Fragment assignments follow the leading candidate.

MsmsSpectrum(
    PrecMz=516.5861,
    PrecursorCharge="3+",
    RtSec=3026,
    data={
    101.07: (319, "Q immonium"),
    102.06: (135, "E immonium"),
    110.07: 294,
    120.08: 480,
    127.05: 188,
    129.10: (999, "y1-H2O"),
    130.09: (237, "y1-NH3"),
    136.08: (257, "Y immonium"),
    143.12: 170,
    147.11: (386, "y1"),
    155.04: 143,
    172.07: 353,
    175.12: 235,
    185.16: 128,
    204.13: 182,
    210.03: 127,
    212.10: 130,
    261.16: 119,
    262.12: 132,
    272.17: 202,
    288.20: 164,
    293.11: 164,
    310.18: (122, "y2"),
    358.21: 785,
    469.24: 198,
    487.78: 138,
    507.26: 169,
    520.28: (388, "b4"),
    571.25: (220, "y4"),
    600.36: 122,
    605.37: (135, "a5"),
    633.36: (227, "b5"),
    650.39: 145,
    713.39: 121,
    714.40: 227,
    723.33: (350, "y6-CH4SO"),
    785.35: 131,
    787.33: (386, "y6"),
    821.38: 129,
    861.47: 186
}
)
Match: KVYELQSENM[+15.9949]YK
Certainty: 0.99
PTMs: oxidation on M10
Mass error: +1.8 ppm
Protein: Nebulin (Neb, A0A571BF58)
Position in protein: 2397-2408

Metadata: The sample comes from Mus musculus. Sample details: genotype: wild type; material: skeletal muscle; extract: integral membrane fraction (carbonate-extracted); time: adult. Protein digestion was performed with trypsin.